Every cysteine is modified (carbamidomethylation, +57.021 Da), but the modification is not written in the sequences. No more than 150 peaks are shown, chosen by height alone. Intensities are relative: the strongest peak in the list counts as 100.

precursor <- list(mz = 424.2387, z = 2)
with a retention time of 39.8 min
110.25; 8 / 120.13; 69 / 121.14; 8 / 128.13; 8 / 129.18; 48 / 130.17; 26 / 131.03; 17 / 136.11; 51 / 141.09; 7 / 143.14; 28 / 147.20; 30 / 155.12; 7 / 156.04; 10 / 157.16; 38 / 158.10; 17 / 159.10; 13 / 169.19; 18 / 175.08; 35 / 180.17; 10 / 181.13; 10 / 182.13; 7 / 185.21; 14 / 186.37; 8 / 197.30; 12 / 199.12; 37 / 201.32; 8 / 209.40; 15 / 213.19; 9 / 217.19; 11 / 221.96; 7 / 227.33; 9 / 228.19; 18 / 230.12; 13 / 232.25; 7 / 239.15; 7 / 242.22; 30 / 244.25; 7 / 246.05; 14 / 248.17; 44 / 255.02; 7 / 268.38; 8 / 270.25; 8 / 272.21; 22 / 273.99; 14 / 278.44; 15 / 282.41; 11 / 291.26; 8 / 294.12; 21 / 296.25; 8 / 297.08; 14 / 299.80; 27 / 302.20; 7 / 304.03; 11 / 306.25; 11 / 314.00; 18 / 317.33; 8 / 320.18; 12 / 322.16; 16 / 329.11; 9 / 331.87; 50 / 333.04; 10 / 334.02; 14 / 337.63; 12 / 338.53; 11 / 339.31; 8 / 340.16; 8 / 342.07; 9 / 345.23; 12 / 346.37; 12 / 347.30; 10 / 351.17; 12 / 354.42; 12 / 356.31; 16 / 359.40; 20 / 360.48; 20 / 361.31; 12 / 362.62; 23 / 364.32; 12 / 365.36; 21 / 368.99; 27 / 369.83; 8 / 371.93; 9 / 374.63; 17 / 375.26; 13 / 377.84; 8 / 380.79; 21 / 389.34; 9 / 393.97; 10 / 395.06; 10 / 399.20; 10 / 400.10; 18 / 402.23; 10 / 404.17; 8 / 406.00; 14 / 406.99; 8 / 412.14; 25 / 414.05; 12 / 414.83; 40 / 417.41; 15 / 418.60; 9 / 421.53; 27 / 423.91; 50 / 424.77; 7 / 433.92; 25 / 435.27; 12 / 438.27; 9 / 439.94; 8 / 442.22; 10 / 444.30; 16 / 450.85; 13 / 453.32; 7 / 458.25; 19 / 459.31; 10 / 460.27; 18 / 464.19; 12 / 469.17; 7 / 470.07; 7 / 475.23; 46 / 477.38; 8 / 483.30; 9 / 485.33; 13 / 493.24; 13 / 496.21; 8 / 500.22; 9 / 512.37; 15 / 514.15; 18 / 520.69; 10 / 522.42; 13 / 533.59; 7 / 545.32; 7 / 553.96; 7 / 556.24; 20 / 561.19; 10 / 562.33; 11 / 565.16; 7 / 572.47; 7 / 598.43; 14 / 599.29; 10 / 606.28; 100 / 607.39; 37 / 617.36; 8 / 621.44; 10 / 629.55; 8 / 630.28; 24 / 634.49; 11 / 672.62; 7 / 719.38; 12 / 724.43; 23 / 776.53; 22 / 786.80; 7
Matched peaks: 129.18: b2; 147.20: y1; 242.22: b3; 248.17: y2; 414.83: precursor-18^2+; 469.17: b5-18; 475.23: y4; 606.28: y5; 607.39: y5 iso1; 719.38: y6; 776.53: y7
Interpretation: AGLMNLTK, probability 99%
Chemical formula: C36H66N10O11S
Bonds covered: 6 of 7
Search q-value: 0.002
Observed mass: 846.463 Da
Stretches of unproven order: N5-L6

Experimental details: Source organism: Methylorubrum extorquens PA1. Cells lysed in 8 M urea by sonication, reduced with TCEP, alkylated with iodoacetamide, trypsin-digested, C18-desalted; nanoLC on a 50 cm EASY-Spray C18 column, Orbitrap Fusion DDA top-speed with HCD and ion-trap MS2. The sample was digested using trypsin. Fragmentation by HCD; spectra measured on Orbitrap Fusion. Expect fragment mass errors of up to 0.5 m/z.